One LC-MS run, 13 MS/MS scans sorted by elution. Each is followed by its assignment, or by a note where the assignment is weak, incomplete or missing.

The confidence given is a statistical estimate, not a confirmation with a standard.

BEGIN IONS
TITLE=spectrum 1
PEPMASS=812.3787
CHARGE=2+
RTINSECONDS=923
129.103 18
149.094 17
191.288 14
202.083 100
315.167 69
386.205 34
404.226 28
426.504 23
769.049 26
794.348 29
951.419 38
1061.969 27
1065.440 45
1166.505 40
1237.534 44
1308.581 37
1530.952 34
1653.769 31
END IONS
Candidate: SNIAATNSGSNSN[+0.9840]GATR via the M+1 peak [likely, 70%]
Fragment ions:
202.08 → b2
315.17 → b3
1237.53 → y13
1166.51 → y12
951.42 → y10
1308.58 → y14
386.21 → b4
404.23 → y4

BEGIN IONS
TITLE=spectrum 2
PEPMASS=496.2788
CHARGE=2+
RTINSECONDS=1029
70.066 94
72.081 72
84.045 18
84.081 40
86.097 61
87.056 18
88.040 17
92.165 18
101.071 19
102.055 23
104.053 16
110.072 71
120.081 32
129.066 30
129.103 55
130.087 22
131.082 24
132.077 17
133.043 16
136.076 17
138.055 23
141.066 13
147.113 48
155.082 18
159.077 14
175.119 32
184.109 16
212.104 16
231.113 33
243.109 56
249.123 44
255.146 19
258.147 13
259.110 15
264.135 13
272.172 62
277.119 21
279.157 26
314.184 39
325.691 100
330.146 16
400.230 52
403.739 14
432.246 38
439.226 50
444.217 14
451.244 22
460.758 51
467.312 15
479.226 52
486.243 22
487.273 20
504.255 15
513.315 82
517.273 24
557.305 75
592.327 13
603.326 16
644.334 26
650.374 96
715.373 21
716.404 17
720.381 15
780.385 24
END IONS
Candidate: AGGGVHIQPR [near certain, 99%]
Fragment ions:
325.69 → y5(2+)
650.37 → y5
70.07 → immonium P
513.32 → y4
72.08 → immonium V
110.07 → immonium H
272.17 → y2
86.10 → immonium L/I
243.11 → b4
400.23 → y3
460.76 → y9(2+)
432.25 → y8(2+)
175.12 → y1
129.07 → b2
487.27 → precursor-H2O(2+)
101.07 → a2
255.15 → y2-NH3
84.05 → immonium Q-NH3
720.38 → b8
403.74 → y7(2+)
592.33 → b7

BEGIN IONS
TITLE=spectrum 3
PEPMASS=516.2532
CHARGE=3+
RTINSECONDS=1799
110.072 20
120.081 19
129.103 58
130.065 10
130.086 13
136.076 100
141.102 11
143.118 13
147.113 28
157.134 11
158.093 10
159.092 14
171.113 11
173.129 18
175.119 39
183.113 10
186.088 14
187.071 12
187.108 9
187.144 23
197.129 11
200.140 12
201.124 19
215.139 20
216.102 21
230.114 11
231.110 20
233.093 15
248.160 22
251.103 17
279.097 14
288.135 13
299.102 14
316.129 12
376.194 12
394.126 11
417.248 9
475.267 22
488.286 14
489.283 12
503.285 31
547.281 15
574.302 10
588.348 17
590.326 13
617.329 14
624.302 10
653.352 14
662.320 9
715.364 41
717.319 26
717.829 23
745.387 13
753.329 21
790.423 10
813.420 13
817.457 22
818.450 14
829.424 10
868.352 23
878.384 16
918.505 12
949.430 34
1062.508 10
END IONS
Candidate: IN[+0.9840]AANIATDDERDK [very likely, 85%]
Fragment ions:
129.10 → y1-H2O
949.43 → y8
147.11 → y1
717.32 → y13(2+)
201.12 → a2
878.38 → y7
547.28 → y4
130.09 → y1-NH3
1062.51 → y9
624.30 → y11(2+)
662.32 → y5

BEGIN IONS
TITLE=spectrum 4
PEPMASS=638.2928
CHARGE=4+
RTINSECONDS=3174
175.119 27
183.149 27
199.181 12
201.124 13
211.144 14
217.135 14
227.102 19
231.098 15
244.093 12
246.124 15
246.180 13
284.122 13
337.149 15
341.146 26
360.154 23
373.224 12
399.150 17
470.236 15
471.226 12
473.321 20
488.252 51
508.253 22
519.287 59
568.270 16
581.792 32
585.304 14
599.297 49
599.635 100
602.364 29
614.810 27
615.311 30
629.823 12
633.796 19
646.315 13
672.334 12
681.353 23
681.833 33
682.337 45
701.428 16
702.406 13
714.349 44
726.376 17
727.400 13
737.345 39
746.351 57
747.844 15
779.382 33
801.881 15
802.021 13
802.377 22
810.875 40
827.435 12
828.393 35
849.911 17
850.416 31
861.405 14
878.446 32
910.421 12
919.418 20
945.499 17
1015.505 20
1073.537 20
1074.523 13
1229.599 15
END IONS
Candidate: QPFDPENTEEAEFHVDESTTVK via the M+1 peak [likely, 75%] or Q[+0.9840]PFDPENTEEAEFHVDESTTVK [long shot, 10%] or QPFDPEN[+0.9840]TEEAEFHVDESTTVK [long shot, 5%]
Fragment ions for the leading candidate:
746.35 → y13(2+)
682.34 → y12(2+)+i
810.88 → y14(2+)
737.35 → y13-H2O(2+)
779.38 → y7
681.83 → y12(2+)
581.79 → y10(2+)
878.45 → y8
341.15 → internal PEN
360.15 → internal PFD
508.25 → y9(2+)
802.38 → y14-H2O(2+)+i
1015.51 → y9
801.88 → y14-H2O(2+)
861.41 → y15(2+)
646.32 → y11(2+)
246.18 → y2

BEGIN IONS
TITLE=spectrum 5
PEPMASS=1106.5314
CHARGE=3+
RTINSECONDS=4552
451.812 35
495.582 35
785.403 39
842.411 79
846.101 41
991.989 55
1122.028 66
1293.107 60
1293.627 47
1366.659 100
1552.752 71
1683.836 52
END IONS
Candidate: NVGNNSFNDIMEAN[+0.9840]LPSPSPKPTPSSDMTVR [toss-up, 55%]
Fragment ions:
1366.66 → y25(2+)
842.41 → y16(2+)
1122.03 → y21(2+)
1293.11 → y24(2+)
991.99 → y19(2+)
1683.84 → y16

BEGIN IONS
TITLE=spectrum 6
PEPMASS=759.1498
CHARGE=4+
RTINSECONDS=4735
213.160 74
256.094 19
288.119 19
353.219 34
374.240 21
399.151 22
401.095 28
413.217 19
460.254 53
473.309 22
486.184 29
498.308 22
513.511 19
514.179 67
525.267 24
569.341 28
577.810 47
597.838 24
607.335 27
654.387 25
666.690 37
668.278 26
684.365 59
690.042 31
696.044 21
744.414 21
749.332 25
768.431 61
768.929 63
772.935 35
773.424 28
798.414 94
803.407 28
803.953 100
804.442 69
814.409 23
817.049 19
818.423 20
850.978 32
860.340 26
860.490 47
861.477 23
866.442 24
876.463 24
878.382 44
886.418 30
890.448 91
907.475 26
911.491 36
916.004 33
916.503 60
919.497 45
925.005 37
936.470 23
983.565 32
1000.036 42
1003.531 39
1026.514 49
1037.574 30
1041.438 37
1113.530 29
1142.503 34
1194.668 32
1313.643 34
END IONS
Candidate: RLEVADGGLDSAELATQLGVEHQAVVGAVK via the M+1 peak [very likely, 85%]
Fragment ions:
803.95 → y16(2+)
798.41 → b8
768.93 → y15(2+)+i
768.43 → y15(2+)
916.50 → y18-NH3(2+)
684.37 → b6
1026.51 → b10
860.49 → y17(2+)
925.01 → y18(2+)
911.49 → b9
1313.64 → b13
916.00 → y18-H2O(2+)
1037.57 → y10
569.34 → b5
498.31 → b4
473.31 → y5
374.24 → y4
288.12 → internal SAE

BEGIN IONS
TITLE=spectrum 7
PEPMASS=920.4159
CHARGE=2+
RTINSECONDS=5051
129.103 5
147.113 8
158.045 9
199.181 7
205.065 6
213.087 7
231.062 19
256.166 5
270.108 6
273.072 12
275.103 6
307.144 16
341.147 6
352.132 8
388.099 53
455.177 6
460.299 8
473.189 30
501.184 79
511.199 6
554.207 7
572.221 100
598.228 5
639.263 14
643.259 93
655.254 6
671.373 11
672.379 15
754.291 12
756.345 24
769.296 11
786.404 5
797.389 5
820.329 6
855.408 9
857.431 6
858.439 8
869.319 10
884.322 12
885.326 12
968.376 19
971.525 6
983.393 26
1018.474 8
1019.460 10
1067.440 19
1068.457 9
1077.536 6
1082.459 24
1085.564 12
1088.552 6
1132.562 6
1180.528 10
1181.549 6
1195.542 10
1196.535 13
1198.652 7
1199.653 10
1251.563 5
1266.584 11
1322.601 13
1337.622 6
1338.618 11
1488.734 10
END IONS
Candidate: DDELTALVVDNGSGM[+15.9949]C[+57.0215]K [near certain, 99%]
Fragment ions:
473.19 → b4
983.39 → y9
1082.46 → y10
231.06 → b2
307.14 → y2
885.33 → y8+i
884.32 → y8
769.30 → y7
1266.58 → y12
1195.54 → y11
147.11 → y1
655.25 → y6
820.33 → y8-CH4SO
455.18 → b4-H2O
857.43 → b8
511.20 → y4
129.10 → y1-H2O
598.23 → y5

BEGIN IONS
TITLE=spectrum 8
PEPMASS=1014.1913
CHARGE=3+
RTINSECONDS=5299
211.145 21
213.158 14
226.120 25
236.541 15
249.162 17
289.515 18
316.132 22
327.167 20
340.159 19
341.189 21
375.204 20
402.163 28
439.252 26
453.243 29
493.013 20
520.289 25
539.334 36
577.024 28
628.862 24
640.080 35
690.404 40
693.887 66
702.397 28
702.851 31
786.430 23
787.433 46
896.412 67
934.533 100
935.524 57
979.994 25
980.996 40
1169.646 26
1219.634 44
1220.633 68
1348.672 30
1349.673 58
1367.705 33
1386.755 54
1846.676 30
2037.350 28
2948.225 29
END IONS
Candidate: WENQGSPQTSLSAPAVPQNLPFPPALHR via the M+1 peak [toss-up, 45%] or WEN[+0.9840]QGSPQTSLSAPAVPQNLPFPPALHR [long shot, 10%]
Fragment ions for the leading candidate:
934.53 → y8
693.89 → y12(2+)
1386.76 → y12
690.40 → y6
1169.65 → y22(2+)
316.13 → b2
327.17 → internal PQT

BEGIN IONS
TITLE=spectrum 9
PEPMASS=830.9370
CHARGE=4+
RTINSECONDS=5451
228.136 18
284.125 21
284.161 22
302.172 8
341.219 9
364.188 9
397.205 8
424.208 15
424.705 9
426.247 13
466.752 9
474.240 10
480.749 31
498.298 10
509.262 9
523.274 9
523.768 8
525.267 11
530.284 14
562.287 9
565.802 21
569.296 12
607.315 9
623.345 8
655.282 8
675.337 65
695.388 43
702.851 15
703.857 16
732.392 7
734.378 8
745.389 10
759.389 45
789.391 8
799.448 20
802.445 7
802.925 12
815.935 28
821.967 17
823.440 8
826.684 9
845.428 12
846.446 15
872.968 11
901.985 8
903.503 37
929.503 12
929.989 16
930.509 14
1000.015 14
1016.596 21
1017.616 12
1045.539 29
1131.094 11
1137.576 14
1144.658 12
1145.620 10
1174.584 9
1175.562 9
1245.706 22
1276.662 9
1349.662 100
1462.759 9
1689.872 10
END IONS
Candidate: IPADQGIAGHVATTGQILNIPDAYAHPLFYR via the M+1 peak [likely, 70%] or IPADQGIAGHVATTGQILN[+0.9840]IPDAYAHPLFYR [long shot, 15%] or IPADQGIAGHVATTGQ[+0.9840]ILNIPDAYAHPLFYR [long shot, 5%]
Fragment ions for the leading candidate:
1349.66 → y11
675.34 → y11(2+)
759.39 → b16(2+)
695.39 → y5
480.75 → b10(2+)
815.94 → b17(2+)
284.13 → internal PAD
565.80 → b12(2+)
228.14 → internal LN
530.28 → b11(2+)
1137.58 → y9
929.50 → b19(2+)
569.30 → y9(2+)
525.27 → b5
1131.09 → y20(2+)
1689.87 → y14
341.22 → internal ILN
607.32 → b13-H2O(2+)
1462.76 → y12
901.99 → y15(2+)
397.21 → b4
655.28 → internal PDAYAH
823.44 → b9

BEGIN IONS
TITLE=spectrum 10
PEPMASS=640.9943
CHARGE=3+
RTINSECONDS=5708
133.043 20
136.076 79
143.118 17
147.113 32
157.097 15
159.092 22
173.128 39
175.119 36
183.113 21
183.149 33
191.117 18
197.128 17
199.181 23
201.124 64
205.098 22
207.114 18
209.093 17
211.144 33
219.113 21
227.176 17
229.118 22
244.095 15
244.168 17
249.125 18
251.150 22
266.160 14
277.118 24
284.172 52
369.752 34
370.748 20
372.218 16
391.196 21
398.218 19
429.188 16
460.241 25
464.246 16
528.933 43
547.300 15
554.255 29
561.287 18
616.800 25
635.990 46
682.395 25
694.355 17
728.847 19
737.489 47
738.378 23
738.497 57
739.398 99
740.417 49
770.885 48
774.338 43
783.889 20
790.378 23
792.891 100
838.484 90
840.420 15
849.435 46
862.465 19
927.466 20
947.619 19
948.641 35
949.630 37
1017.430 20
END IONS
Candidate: ISFEEFC[+57.0215]AVVGGLDIHK [very likely, 85%]
Fragment ions:
739.40 → y7
838.48 → y8
201.12 → b2
284.17 → y2
173.13 → a2
147.11 → y1
682.40 → y6
183.11 → b2-H2O
133.04 → immonium C(cam)
266.16 → y2-H2O

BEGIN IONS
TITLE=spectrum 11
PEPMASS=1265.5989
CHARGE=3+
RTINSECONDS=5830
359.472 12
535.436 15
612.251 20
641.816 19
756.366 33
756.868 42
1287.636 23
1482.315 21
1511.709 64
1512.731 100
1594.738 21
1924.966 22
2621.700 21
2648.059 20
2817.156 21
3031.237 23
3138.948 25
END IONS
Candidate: IHAILEEMSSMALC[+57.0215]QLPQDDPLTC[+57.0215]EEFLQM[+15.9949]TK [long shot, 25%] or FC[+57.0215]LSN[+0.9840]M[+15.9949]TLLESSLQELKYQVSQMSSDPDNQKR via the M+1 peak [long shot, 5%]
Fragment ions for the leading candidate:
1512.73 → y12
756.87 → y12(2+)
1924.97 → b17

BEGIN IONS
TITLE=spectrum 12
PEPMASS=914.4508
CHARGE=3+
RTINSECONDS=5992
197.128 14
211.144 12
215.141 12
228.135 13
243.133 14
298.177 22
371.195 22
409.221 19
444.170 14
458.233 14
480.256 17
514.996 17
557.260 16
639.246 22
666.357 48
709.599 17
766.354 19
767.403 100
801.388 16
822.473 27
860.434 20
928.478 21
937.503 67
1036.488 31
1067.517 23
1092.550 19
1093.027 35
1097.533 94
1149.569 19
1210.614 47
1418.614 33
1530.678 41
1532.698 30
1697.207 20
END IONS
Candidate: ADQELLMYSHDN[+0.9840]IIC[+57.0215]GITSVAFSR [very likely, 85%]
Fragment ions:
767.40 → y7
1097.53 → y10
937.50 → y9
666.36 → y6
1210.61 → y11
1093.03 → y19(2+)
1418.61 → b12
1036.49 → y18(2+)
371.20 → internal QEL
766.35 → b13(2+)
1149.57 → y20(2+)
409.22 → y3
480.26 → y4
557.26 → b5
801.39 → b7
444.17 → b4
243.13 → internal EL
197.13 → internal IT-H2O
215.14 → internal IT

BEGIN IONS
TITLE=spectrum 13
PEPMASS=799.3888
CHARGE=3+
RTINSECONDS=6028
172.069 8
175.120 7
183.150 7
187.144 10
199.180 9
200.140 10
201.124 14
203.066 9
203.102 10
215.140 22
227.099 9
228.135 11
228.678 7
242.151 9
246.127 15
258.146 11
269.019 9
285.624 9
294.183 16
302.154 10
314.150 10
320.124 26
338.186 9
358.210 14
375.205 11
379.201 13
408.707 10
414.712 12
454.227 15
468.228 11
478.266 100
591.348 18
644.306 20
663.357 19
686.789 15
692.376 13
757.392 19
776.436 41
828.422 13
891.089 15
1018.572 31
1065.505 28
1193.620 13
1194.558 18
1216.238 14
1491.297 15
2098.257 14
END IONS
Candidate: PGDINFLAC[+57.0215]TLEC[+57.0215]EGQLPSFK [very likely, 90%]
Fragment ions:
478.27 → y4
776.44 → y7
1065.51 → y9
644.31 → b6
757.39 → b7
591.35 → y5
1194.56 → y10
294.18 → y2
828.42 → b8
375.21 → internal INF

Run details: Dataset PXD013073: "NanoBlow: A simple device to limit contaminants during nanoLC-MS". Sample organism: Mus musculus. The study tests a simple gas-curtain device (NanoBlow) that keeps contaminant ions out of the mass spectrometer inlet during nanoLC-MS. A mouse brain tryptic digest was injected repeatedly at two peptide loads to follow contaminant build-up and peptide identifications over many injections. Experimental condition: material: brain tryptic digest; dose: 100 ng peptide injected. Enzyme: trypsin. Acquisition: HCD on Q Exactive.